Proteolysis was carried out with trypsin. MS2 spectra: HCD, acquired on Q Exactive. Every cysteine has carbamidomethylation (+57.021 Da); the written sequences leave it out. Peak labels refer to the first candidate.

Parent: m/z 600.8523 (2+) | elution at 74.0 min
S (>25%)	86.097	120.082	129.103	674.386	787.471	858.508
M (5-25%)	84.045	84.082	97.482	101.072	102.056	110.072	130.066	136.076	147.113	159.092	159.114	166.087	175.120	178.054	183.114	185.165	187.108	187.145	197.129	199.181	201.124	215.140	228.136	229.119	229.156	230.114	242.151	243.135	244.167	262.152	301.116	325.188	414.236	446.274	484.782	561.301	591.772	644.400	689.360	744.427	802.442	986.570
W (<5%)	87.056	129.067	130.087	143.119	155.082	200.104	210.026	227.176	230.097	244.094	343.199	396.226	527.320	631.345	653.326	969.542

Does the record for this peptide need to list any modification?
The answer is no.

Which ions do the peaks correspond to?
175.120 → y(1) +R
262.152 → y(2) +S
446.274 → y(4) +AL
561.301 → y(5) +D
674.386 → y(6) +L
787.471 → y(7) +I
858.508 → y(8) +A
986.570 → y(9) +Q
215.140 → b(2) +LT
343.199 → b(3) +Q
414.236 → b(4) +A
527.320 → b(5) +I
969.542 → y(9)-NH3
484.782 → y(9)-H2O++
197.129 → b(2)-H2O
325.188 → b(3)-H2O
396.226 → b(4)-H2O
187.145 → a(2)
183.114 → internal LS-H2O
199.181 → internal IL-CO
200.104 → internal QA
201.124 → internal LS
227.176 → internal IL
229.119 → internal LD
230.114 → internal TQ
84.045 → imm Q-NH3
86.097 → imm L/I
101.072 → imm Q

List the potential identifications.
LTQAILDALSR [0.99]

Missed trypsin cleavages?
No site was missed.

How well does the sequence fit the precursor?
The theoretical value, m/z 600.8510, yields a relative error of +2.2 ppm.

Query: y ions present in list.
y1, y2, y4, y5, y6, y7, y8 and y9.